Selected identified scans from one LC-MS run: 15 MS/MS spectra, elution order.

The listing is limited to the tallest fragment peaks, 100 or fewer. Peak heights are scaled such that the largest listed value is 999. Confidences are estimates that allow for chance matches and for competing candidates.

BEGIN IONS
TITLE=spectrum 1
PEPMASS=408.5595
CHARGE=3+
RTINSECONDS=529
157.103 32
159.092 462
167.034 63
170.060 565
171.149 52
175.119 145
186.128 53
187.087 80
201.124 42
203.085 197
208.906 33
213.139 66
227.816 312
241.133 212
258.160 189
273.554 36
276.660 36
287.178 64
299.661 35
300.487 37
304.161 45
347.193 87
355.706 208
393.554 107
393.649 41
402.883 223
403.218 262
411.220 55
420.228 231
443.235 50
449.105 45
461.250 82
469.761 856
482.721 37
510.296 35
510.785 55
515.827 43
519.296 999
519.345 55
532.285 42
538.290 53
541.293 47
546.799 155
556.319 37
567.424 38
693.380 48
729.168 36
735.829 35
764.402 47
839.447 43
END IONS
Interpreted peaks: 519.30 y8 2+ | 469.76 y7 2+ | 159.09 Imm-W | 403.22 precursor-NH3 3+ M+1 | 420.23 y6 2+ | 402.88 precursor-NH3 3+ | 355.71 y5 2+ | 258.16 a2 | 175.12 y1 | 347.19 y5-NH3 2+ | 461.25 y7-NH3 2+ | 287.18 y4 2+ | 411.22 y6-H2O 2+ | 510.79 y8-NH3 2+ | 443.24 y3-NH3 | 693.38 y5-NH3 | 764.40 b6 | 304.16 y2 | 839.45 y6 | 556.32 y4-NH3
Candidate peptides: {"WVVEHLRER": "99%"}
Formula: C55H86N18O14
Measured neutral mass: 1222.657 Da

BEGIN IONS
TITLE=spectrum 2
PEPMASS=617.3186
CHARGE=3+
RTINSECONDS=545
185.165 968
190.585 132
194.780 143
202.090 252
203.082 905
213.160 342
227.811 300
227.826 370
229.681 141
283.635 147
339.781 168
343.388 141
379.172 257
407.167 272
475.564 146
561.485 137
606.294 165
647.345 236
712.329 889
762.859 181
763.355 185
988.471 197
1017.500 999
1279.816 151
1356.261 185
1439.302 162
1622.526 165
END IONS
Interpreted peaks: 1017.50 y10 | 185.17 a2 | 712.33 y14 2+ | 213.16 b2 | 407.17 int(PDGH) | 379.17 int(GHPS) | 647.35 y6 | 763.36 y15 2+ M+1 | 762.86 y15 2+ | 606.29 y12 2+
Candidate peptides: {"LVLTPDGHPSADAQSSVR": "90%"}
Formula: C78H128N24O28
Measured neutral mass: 1848.934 Da

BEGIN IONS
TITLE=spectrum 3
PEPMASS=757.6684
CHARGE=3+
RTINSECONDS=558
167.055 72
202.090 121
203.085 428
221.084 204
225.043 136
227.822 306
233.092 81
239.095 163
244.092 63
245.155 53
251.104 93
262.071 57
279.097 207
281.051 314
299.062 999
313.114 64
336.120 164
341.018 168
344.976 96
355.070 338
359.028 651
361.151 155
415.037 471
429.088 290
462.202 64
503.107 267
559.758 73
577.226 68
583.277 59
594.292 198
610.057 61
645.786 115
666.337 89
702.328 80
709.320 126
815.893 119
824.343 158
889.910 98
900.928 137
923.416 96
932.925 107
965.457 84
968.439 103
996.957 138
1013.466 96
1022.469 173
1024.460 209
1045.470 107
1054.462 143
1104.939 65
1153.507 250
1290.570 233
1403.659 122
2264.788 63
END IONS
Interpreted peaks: 1153.51 y11 | 1290.57 y12 | 1024.46 y10 | 279.10 b2 | 594.29 y6 | 1022.47 y20-CH4SO 2+ | 336.12 b3 | 824.34 y8 | 1054.46 y20 2+ | 996.96 y19 2+ | 900.93 y17-CH4SO 2+ | 709.32 y7 | 1403.66 y13 | 815.89 y15 2+ | 645.79 y12 2+ | 1045.47 y20-H2O 2+ | 932.93 y17 2+ | 968.44 y18 2+ | 923.42 y9 | 251.10 a2 | 702.33 y13 2+ | 559.76 b10 2+ | 577.23 b6-CH4SO | 462.20 int(SM(+15.99)VQ) | 244.09 int(DGA)
Candidate peptides: {"YDGASM(+15.99)VQLHETVDDGTGTMK": "99%"}
Formula: C93H147N25O37S2
Measured neutral mass: 2269.983 Da

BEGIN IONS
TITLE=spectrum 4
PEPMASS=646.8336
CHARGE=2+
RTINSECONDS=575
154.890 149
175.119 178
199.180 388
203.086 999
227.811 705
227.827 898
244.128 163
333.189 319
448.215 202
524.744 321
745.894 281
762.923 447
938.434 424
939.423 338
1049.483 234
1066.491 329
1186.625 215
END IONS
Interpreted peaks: 938.43 y9 | 199.18 a2 | 1066.49 y10 | 524.74 y10-H2O 2+ | 333.19 y3 | 1049.48 y10-NH3 | 175.12 y1
Candidate peptides: {"LIQGADFTNSAR": "90%"}
Formula: C55H89N17O19
Measured neutral mass: 1291.653 Da

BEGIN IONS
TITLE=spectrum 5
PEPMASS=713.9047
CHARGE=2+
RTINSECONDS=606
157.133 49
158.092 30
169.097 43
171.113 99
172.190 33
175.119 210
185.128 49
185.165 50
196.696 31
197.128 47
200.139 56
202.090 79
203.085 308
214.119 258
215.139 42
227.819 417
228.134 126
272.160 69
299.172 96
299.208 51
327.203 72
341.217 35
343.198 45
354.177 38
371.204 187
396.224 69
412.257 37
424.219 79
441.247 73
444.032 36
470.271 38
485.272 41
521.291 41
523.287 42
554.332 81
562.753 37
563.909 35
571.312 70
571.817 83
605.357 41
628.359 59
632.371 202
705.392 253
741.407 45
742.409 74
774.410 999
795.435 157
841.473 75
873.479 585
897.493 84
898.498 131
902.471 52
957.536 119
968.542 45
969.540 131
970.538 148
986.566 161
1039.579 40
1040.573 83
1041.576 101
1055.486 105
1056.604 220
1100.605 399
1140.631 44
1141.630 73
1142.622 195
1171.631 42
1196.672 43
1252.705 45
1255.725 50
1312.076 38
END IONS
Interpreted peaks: 774.41 y8 | 873.48 y9 | 1100.61 y11 | 214.12 b3 | 705.39 precursor-NH3 2+ | 175.12 y1 | 986.57 y10 | 970.54 y10-NH3 M+1 | 969.54 y10-NH3 | 228.13 int(IN) | 299.17 int(AIN) | 554.33 b6 | 424.22 b5-NH3 | 441.25 b5 | 327.20 b4 | 200.14 int(IN-CO) | 299.21 a4 | 185.13 int(AI) | 157.13 int(AI-CO) | 197.13 int(VP) | 1196.67 y12-NH3 | 485.27 y10-NH3 2+ | 412.26 int(AINI) | 341.22 int(INI) | 158.09 y1-NH3
Candidate peptides: {"AAAINIVPTTTGAAR": "90%"}
Formula: C61H107N19O20
Measured neutral mass: 1425.795 Da

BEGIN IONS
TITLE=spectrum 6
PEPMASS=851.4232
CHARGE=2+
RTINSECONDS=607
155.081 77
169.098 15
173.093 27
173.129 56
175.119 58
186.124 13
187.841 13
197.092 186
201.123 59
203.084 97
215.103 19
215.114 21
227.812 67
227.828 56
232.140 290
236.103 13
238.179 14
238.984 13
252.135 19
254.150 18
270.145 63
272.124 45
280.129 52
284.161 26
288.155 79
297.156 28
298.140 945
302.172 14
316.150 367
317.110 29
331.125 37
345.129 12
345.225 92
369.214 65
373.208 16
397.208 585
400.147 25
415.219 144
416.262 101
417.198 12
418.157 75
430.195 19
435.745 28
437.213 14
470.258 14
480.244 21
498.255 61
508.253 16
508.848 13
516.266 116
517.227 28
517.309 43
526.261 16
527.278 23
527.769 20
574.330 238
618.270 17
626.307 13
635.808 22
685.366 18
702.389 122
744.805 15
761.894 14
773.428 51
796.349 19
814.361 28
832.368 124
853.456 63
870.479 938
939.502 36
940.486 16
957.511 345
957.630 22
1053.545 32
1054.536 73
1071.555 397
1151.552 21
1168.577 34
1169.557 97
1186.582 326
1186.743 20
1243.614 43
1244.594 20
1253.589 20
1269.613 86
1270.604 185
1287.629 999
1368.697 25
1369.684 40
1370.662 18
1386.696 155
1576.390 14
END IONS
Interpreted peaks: 1287.63 y13 | 298.14 b3-H2O | 870.48 y9 | 397.21 b4-H2O | 1071.56 y11 | 316.15 b3 | 957.51 y10 | 1186.58 y12 | 232.14 y2 | 574.33 y6 | 197.09 b2-H2O | 1270.60 y13-NH3 | 1386.70 y14 | 415.22 b4 | 832.37 b8 | 702.39 y7 | 516.27 b5 | 416.26 y4 | 1169.56 y12-NH3 | 345.23 y3 | 1269.61 y13-H2O | 288.16 a3 | 155.08 int(AT-H2O) | 418.16 int(TDNS) | 1054.54 y11-NH3 | 853.46 y9-NH3 | 498.26 b5-H2O | 201.12 int(TV) | 175.12 y1 | 173.13 int(TV-CO) | 773.43 y8 | 517.31 y5 | 331.13 int(TDN) | 939.50 y10-H2O | 1168.58 y12-H2O | 1053.55 y11-H2O | 317.11 int(DNS) | 814.36 b8-H2O | 435.75 y9 2+ | 297.16 int(PAQ) | 173.09 int(AT) | 284.16 int(TVT-H2O) | 1368.70 y14-H2O | 527.28 y11-H2O 2+ | 635.81 y13-NH3 2+ | 215.11 y2-NH3 | 527.77 y11-NH3 2+ | 430.20 int(VTDN) | 215.10 b2 | 685.37 y7-NH3 | 940.49 y10-NH3 | 526.26 int(PAQGTA) | 373.21 int(ATVT) | 169.10 int(PA) | 302.17 int(TVT) | 470.26 y10-H2O 2+ | 417.20 int(TVTD)
Candidate peptides: {"(+42.01)-TATVTDNSPAQGTALGR": "99%"}
Formula: C69H116N22O28
Measured neutral mass: 1700.832 Da

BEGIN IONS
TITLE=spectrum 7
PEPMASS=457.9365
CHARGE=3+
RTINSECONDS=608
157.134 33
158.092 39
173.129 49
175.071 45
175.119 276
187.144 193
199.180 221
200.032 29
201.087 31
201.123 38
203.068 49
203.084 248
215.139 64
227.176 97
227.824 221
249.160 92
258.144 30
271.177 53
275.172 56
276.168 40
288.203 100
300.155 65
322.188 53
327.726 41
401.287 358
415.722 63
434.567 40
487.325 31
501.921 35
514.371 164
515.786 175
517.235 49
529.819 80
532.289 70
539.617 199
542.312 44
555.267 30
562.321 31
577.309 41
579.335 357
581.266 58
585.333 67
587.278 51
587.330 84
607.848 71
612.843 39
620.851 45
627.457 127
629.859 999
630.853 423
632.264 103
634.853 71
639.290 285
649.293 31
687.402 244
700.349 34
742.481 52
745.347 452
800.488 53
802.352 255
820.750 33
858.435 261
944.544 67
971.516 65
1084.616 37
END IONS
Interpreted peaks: 629.86 y11 2+ | 745.35 b7 | 401.29 y3 | 579.34 y10 2+ | 175.12 y1 | 858.44 b8 | 199.18 int(LI-CO) | 187.14 a2 | 514.37 y4 | 627.46 y5 | 288.20 y2 | 227.18 int(LI) | 944.54 y8 | 971.52 b9 | 215.14 b2 | 271.18 y2-NH3 | 742.48 y6 | 203.07 int(SD) | 175.07 int(SD-CO) | 620.85 y11-H2O 2+ | 542.31 y9-NH3 2+ | 158.09 y1-NH3
Candidate peptides: {"ITGRSDDLIIIR": "99%"}
Formula: C59H106N18O19
Measured neutral mass: 1370.788 Da

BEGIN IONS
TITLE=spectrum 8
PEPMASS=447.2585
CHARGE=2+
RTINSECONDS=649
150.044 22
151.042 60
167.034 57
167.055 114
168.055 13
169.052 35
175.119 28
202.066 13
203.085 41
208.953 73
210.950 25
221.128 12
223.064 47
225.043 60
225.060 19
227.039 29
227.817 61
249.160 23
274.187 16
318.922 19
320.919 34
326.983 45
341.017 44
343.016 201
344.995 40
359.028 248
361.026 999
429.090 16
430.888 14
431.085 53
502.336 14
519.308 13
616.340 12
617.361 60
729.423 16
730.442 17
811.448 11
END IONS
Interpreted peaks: 617.36 y5 | 175.12 y1 | 249.16 a2 | 730.44 y6 | 502.34 y4
Candidate peptides: {"YLDLITR": "90%"}
Formula: C41H68N10O12
Measured neutral mass: 892.502 Da

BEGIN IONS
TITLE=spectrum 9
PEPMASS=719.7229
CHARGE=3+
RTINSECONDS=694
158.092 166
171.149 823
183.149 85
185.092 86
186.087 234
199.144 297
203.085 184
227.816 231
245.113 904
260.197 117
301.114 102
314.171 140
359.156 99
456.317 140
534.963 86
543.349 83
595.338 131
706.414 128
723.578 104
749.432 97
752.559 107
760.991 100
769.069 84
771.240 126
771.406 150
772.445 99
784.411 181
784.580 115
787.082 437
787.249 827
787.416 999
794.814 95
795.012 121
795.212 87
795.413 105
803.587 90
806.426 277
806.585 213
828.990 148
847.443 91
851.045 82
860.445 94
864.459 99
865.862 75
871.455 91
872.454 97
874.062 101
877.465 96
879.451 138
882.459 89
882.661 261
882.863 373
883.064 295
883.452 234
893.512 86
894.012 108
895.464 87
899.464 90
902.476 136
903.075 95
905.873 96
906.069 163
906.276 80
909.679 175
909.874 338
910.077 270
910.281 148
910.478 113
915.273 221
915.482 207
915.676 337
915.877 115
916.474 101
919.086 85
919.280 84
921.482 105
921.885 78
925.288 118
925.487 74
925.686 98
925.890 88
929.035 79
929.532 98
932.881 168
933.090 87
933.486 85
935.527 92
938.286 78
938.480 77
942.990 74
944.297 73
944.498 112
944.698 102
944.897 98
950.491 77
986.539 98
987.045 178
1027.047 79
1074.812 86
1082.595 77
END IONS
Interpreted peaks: 186.09 b2 | 987.05 y18 2+ M+1 | 158.09 a2 | 828.99 y15 2+ | 456.32 y4 | 706.41 y6 | 260.20 y2 | 894.01 y16 2+ M+1 | 301.11 b3 | 772.45 y14 2+ | 929.53 y17 2+ M+1 | 986.54 y18 2+ | 893.51 y16 2+ | 543.35 y5 | 929.04 y17 2+
Candidate peptides: {"NADAEIGRIPVDSIYSPVLK": "90%"}
Formula: C96H157N25O31
Measured neutral mass: 2156.147 Da

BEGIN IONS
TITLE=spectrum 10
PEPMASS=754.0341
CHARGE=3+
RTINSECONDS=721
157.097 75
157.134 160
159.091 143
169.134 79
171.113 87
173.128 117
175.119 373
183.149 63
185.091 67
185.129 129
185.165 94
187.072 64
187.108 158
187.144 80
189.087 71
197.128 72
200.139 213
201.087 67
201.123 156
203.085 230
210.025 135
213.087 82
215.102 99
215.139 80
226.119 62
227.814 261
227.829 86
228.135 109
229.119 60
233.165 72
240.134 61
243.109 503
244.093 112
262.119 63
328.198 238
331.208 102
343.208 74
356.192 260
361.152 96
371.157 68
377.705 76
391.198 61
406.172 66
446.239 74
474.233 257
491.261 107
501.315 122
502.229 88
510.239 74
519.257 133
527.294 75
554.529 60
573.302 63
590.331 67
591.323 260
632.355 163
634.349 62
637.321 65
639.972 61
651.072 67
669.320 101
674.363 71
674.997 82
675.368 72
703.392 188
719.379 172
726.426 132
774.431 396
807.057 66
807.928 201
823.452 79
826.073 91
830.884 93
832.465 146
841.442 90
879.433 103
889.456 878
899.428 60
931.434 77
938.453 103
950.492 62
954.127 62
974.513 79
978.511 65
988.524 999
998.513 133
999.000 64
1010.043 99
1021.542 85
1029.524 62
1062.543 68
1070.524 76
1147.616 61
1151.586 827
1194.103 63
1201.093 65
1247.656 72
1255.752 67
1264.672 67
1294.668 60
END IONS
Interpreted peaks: 175.12 y1 | 591.32 y5 | 719.38 y6 | 157.13 a2 | 832.47 y7 | 159.09 Imm-W | 185.13 b2 | 343.21 y3 | 1062.54 y9 | 899.43 b9
Candidate peptides: {"ALASWDPSADPSTEIQFTPAR": "90%"}
Formula: C100H150N26O34
Measured neutral mass: 2259.080 Da

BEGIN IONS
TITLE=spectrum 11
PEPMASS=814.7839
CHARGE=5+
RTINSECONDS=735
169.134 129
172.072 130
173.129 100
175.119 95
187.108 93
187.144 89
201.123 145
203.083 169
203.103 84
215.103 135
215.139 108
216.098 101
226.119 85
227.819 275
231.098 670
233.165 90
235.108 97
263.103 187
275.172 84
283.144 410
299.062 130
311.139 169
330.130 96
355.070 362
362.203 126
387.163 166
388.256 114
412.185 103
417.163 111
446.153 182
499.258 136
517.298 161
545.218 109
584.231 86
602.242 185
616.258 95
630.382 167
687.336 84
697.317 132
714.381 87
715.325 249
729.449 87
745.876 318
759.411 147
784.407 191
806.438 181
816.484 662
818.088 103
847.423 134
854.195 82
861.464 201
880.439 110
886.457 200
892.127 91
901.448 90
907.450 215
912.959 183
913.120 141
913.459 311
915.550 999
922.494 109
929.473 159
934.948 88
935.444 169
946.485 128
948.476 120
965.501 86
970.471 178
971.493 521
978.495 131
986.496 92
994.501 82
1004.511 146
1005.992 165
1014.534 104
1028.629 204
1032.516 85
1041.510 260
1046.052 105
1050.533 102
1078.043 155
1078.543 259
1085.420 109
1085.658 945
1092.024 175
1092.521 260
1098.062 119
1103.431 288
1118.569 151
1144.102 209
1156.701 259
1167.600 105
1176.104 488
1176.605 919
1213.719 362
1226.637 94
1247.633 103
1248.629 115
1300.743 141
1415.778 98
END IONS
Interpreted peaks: 1176.61 y19 2+ M+1 | 971.49 y8 | 1176.10 y19 2+ | 283.14 a2 | 745.88 y12 2+ | 913.46 y23 3+ M+1 | 1103.43 b9 | 1078.54 y17 2+ M+1 | 1144.10 y19-CH4SO 2+ | 784.41 y19 3+ | 311.14 b2 | 387.16 int(GNNT) | 1078.04 y17 2+ | 1118.57 y9 | 759.41 y6 | 1004.51 y16 2+ | 913.12 y23 3+ | 499.26 y4 | 362.20 y3 | 417.16 int(TEEG) | 1085.42 b9-H2O | 1167.60 y19-NH3 2+ | 818.09 y20 3+ | 412.19 b3 | 1226.64 y20 2+ | 275.17 y2
Candidate peptides: {"FYTEEGNFDMVGNNTPVFFVRDPM(+15.99)KFPDFIHSQK": "90%"}
Formula: C187H265N45O54S2
Measured neutral mass: 4068.883 Da

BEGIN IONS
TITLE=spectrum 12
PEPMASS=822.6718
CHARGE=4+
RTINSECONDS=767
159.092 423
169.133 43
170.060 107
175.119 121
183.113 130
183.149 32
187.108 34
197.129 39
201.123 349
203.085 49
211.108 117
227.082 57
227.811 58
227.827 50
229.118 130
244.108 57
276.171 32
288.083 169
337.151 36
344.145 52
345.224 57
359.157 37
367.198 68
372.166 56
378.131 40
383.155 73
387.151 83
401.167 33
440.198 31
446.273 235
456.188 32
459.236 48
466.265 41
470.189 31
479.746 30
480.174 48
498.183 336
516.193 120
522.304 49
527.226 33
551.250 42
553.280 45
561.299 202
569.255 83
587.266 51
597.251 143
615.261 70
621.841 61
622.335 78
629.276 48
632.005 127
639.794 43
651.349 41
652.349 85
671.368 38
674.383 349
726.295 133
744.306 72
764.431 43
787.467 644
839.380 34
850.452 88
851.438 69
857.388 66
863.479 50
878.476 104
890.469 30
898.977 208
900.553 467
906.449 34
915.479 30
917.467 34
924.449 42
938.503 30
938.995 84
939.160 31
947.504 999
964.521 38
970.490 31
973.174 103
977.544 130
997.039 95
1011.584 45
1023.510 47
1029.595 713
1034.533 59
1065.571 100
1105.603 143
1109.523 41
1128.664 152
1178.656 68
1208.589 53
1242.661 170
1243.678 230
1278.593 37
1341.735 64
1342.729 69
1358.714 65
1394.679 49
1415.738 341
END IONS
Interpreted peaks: 947.50 y17 2+ | 159.09 Imm-W | 898.98 y16 2+ | 1242.66 y10 | 1105.60 y9 | 977.54 y8 | 632.01 y17 3+ | 175.12 y1 | 878.48 y7 | 997.04 y18 2+ | 850.45 y15 2+ | 939.00 y17-NH3 2+ | 1342.73 y11 M+1 | 1341.74 y11 | 1034.53 y28 3+ | 244.11 b2 | 372.17 b3 | 1394.68 b12 | 522.30 y4 | 1023.51 b19 2+ | 553.28 int(PPGMGI) | 764.43 y6 | 639.79 b11-NH3 2+ | 651.35 y5 | 378.13 int(FDD) | 671.37 y11 2+ | 527.23 b5-NH3 | 456.19 b4-NH3 | 440.20 int(PPGMG) | 939.16 y25 3+ | 915.48 y24 3+ | 890.47 y16-NH3 2+ | 938.50 y17-H2O 2+
Candidate peptides: {"WGQTAFDDFKVVPPGMGIVHQVNIEYLAR": "99%"}
Formula: C152H227N39O41S
Measured neutral mass: 3286.658 Da

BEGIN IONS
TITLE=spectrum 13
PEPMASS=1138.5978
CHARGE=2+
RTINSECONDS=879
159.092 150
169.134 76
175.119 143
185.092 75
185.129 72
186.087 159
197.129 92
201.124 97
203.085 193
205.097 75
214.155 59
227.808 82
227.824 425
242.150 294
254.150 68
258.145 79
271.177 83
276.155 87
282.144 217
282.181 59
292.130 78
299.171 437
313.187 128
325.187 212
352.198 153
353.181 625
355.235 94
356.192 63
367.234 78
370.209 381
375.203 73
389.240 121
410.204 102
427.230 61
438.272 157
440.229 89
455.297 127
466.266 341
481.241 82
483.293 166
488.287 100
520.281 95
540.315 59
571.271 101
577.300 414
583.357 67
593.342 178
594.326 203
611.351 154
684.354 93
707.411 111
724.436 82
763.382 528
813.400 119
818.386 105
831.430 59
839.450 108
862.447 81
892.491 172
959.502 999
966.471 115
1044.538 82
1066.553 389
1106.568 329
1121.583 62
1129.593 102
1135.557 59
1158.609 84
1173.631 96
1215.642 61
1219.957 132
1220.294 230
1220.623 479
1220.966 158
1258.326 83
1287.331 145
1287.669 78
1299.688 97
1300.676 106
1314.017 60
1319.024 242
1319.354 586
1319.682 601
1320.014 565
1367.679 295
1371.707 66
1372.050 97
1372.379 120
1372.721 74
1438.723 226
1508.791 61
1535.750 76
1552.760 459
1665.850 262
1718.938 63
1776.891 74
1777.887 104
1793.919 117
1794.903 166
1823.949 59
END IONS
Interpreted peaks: 959.50 y8 | 353.18 b4-NH3 | 763.38 y6 | 1220.62 y10 | 1552.76 y13 | 299.17 b3 | 577.30 y5 | 370.21 b4 | 466.27 b5-NH3 | 1106.57 y9 | 1367.68 y11 | 242.15 int(LQ) | 1665.85 y14 | 1438.72 y12 | 282.14 b3-NH3 | 594.33 b6-NH3 | 593.34 b6-H2O | 892.49 b9-NH3 | 483.29 b5 | 186.09 b2 | 611.35 b6 | 352.20 b4-H2O | 159.09 Imm-W | 313.19 int(ALQ) | 455.30 a5 | 389.24 y3 | 1793.92 y15 | 707.41 b7-NH3 | 1300.68 b12-NH3 | 1777.89 y15-NH3 M+1 | 1129.59 precursor-H2O 2+ | 571.27 int(PVWGM) | 1299.69 b12-H2O | 520.28 y4 | 355.24 int(LQI) | 684.35 int(PVWGML) | 197.13 int(PV) | 440.23 int(PVWG) | 276.16 y2 | 271.18 a3 | 724.44 b7 | 862.45 y7 | 258.15 y2-H2O | 169.13 int(PV-CO) | 1535.75 y13-NH3 | 1776.89 y15-NH3 | 185.13 int(LA) | 583.36 a6 | 356.19 int(QIN) | 427.23 int(QINA) | 214.16 int(LQ-CO)
Candidate peptides: {"QGLALQINAFNFPVWGMLEK": "99%"}
Formula: C107H162N26O27S
Measured neutral mass: 2275.181 Da

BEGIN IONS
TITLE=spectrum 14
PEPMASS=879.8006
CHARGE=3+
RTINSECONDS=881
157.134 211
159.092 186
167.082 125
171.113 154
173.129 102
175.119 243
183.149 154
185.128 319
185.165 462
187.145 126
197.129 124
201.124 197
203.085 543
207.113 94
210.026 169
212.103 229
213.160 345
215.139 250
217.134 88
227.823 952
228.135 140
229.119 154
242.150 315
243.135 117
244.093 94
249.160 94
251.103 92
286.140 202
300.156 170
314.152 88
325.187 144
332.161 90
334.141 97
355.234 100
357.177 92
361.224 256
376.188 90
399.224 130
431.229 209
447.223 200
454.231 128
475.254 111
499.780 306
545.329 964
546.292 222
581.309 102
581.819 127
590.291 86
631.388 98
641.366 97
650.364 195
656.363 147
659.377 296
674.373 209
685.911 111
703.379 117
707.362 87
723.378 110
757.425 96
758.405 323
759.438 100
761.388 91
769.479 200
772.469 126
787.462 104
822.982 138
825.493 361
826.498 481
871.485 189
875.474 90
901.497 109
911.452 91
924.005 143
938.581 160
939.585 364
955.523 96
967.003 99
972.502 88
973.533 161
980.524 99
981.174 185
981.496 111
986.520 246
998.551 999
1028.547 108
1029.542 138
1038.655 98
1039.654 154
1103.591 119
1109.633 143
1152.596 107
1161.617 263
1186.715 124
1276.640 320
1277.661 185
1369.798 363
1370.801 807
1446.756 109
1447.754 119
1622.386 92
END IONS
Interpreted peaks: 998.55 y9 | 545.33 y5 | 185.17 a2 | 213.16 b2 | 1276.64 y11 | 242.15 int(AGI) | 499.78 y9 2+ | 659.38 b6 | 1161.62 y10 | 546.29 b5 | 674.37 y6 | 286.14 int(GID) | 447.22 int(IFDA) | 300.16 int(DAI) | 973.53 b9 | 656.36 y6-H2O | 325.19 int(PNI) | 399.22 int(PSLT) | 454.23 int(PNIE) | 772.47 b7 | 1103.59 b10-NH3 | 1447.75 y13 M+1 | 475.25 b4 | 981.50 y18-NH3 2+ | 1446.76 y13 | 901.50 y8 | 787.46 y7 | 581.31 y10 2+ | 334.14 int(FDA) | 641.37 b6-H2O | 955.52 b9-H2O | 357.18 int(NIE) | 376.19 int(IFD)
Candidate peptides: {"VIFDAILNSFAGIDYPNIEPSLTK": "99%"}
Formula: C123H189N27O37
Measured neutral mass: 2636.380 Da

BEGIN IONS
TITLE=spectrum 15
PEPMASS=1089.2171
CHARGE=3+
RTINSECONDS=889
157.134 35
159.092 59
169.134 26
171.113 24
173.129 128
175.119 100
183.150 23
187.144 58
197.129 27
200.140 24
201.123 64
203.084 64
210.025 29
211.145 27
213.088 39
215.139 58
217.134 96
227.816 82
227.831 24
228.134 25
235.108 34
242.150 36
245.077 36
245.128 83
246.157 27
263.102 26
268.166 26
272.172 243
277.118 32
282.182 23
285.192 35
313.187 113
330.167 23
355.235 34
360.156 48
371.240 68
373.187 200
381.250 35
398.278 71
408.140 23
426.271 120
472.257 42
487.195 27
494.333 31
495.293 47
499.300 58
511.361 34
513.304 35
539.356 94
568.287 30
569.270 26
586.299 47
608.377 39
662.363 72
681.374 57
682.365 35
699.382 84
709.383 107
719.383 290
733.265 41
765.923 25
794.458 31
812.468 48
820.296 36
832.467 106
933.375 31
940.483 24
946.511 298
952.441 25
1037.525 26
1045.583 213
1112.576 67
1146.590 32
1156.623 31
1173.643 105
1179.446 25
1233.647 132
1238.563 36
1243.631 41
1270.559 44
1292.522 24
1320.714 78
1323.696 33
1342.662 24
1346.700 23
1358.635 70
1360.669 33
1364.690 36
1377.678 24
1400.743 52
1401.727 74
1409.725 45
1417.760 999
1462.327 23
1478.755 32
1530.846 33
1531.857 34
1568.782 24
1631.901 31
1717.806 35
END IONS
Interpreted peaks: 1417.76 y12 | 946.51 y8 | 719.38 y6 | 272.17 y2 | 1045.58 y9 | 373.19 int(PFQ) | 173.13 int(LS-CO) | 426.27 b5 | 313.19 b4 | 709.38 y12 2+ | 832.47 y7 | 1173.64 y10 | 175.12 y1 | 217.13 int(PF-CO) | 539.36 b6 | 699.38 int(PFQVNL) | 245.13 int(PF) | 1320.71 y11 | 662.36 y5 | 398.28 a5 | 1358.64 b13 | 371.24 y3 | 1112.58 b11 | 201.12 int(LS) | 159.09 Imm-W | 187.14 int(TL-CO) | 215.14 int(TL) | 499.30 y4 | 1400.74 y12-NH3 | 812.47 b8 | 586.30 int(PFQVN) | 472.26 int(PFQV) | 608.38 b7-H2O | 242.15 int(AGI) | 285.19 a4 | 157.13 a2 | 1717.81 b16-H2O | 355.24 int(AGIL) | 1531.86 y13 M+1 | 511.36 a6 | 235.11 int(DF-CO) | 1530.85 y13 | 277.12 int(FE) | 794.46 b8-H2O | 1631.90 y14 | 197.13 int(VP) | 487.20 int(WGQD) | 211.15 int(LP) | 169.13 int(VP-CO) | 263.10 int(DF) | 765.92 y13 2+ | 228.13 int(QV) | 200.14 int(QV-CO) | 171.11 int(GI) | 183.15 int(LP-CO)
Candidate peptides: {"IAAGILSWGQDMDFETLPFQVNLGYQVPR": "99%"}
Formula: C150H225N37O43S
Measured neutral mass: 3264.629 Da

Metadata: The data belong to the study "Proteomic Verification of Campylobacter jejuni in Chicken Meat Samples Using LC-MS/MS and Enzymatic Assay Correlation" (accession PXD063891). Sample conditions: material: bacterial colonies isolated from retail chicken meat; medium: selective agar, microaerobic, 37 °C; extract: whole-cell lysate, in-gel trypsin digest. The digest was prepared with trypsin. The instrument in this experiment was Orbitrap Exploris 240.